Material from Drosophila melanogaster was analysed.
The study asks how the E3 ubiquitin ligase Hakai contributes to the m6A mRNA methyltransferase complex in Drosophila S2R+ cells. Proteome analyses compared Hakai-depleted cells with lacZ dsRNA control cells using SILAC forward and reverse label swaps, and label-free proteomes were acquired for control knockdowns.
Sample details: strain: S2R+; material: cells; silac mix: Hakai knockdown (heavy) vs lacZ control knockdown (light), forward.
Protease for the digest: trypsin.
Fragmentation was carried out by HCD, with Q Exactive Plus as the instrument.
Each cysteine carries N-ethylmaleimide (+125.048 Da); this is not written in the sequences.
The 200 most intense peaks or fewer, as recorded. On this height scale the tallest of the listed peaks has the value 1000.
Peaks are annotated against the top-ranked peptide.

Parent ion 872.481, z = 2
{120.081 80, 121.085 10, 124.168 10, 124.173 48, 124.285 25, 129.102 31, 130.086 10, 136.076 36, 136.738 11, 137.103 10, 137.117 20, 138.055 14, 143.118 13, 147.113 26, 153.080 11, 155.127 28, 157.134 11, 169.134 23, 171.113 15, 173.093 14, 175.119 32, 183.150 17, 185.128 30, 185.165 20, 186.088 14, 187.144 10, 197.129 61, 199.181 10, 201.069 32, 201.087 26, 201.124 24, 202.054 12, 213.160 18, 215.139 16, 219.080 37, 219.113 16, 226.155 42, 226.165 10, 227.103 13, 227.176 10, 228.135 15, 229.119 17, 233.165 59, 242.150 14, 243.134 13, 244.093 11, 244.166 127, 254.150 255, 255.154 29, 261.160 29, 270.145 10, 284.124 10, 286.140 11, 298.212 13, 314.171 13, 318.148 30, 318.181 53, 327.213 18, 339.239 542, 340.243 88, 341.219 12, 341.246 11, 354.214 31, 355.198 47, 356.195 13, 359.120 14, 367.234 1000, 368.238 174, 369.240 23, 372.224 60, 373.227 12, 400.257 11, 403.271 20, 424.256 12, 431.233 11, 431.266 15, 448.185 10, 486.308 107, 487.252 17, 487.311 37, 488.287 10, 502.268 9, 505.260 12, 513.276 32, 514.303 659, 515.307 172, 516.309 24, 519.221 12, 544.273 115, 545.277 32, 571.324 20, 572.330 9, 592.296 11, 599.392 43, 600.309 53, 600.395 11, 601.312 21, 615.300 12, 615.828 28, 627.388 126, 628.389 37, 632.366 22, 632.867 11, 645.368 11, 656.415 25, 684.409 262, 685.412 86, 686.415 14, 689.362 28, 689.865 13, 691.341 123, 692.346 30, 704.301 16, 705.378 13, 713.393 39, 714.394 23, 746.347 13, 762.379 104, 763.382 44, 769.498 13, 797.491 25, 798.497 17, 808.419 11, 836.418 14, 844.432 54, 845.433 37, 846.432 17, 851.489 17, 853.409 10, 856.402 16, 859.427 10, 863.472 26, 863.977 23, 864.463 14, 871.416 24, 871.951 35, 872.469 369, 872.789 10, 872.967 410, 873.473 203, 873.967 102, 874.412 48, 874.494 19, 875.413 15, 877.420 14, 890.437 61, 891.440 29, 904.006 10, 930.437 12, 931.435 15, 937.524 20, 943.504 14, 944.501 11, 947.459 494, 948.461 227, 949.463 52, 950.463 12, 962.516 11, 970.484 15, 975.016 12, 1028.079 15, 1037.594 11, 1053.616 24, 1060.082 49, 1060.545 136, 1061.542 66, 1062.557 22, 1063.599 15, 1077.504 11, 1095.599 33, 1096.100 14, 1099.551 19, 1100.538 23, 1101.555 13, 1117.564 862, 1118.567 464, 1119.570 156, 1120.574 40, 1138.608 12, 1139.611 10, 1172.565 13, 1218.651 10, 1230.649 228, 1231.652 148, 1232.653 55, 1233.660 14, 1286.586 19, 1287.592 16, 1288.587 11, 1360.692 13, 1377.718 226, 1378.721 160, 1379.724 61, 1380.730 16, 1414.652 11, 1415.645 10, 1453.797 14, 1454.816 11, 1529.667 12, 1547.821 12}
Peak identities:
- 147.113: y1
- 244.166: y2
- 372.224: y3
- 487.252: y4
- 544.273: y5
- 691.341: y6
- 762.379: y7
- 890.437: y8
- 947.459: y9
- 1060.545: y10
- 1117.564: y11
- 1230.649: y12
- 615.828: y12++
- 1377.718: y13
- 689.362: y13++
- 1547.821: y15
- 197.129: b2
- 254.150: b3
- 367.234: b4
- 514.303: b5
- 627.388: b6
- 684.409: b7
- 797.491: b8
- 1053.616: b11
- 129.102: y1-H2O
- 130.086: y1-NH3
- 354.214: y3-H2O
- 355.198: y3-NH3
- 930.437: y9-NH3
- 1099.551: y11-H2O
- 1100.538: y11-NH3
- 1360.692: y13-NH3
- 169.134: a2
- 226.155: a3
- 339.239: a4
- 486.308: a5
- 599.392: a6
- 656.415: a7
- 769.498: a8
- 863.472: precursor-H2O++
- 143.118: internal-GI-CO
- 171.113: internal-GI
- 186.088: internal-GQ
- 219.113: internal-AF
- 228.135: internal-GGI
- 233.165: internal-IF-CO
- 244.093: internal-DQ
- 261.160: internal-IF
- 318.181: internal-GIF
- 341.219: internal-IGIG
- 356.195: internal-GIGQ
- 431.266: internal-GIFI
- 448.185: internal-FGDQ
- 120.081: F immonium
- 121.085: F immonium M+1
- 255.154: b3 M+1
- 340.243: a4 M+1
- 341.246: a4 M+2
- 368.238: b4 M+1
- 369.240: b4 M+2
- 373.227: y3 M+1
- 487.311: a5 M+1
- 515.307: b5 M+1
- 516.309: b5 M+2
- 545.277: y5 M+1
- 600.395: a6 M+1
- 628.389: b6 M+1
- 685.412: b7 M+1
- 686.415: b7 M+2
- 689.865: y13++ M+1
- 692.346: y6 M+1
- 763.382: y7 M+1
- 798.497: b8 M+1
- 863.977: precursor-H2O++ M+1
- 891.440: y8 M+1
- 948.461: y9 M+1
- 949.463: y9 M+2
- 950.463: y9 M+3
- 1061.542: y10 M+1
- 1118.567: y11 M+1
- 1119.570: y11 M+2
- 1120.574: y11 M+3
- 1231.652: y12 M+1
- 1232.653: y12 M+2
- 1233.660: y12 M+3
- 1378.721: y13 M+1
- 1379.724: y13 M+2
- 1380.730: y13 M+3
Match: [Delta:H(2)C(2)]-IGGIFIGIGQAFGDQPK - fairly confident, 90%
Modifications: an acetaldehyde adduct on the N-terminus; Calculated monoisotopic mass: 1742.9356 Da; Species: Drosophila melanogaster; Order not fixed by the main ion series: I1-G2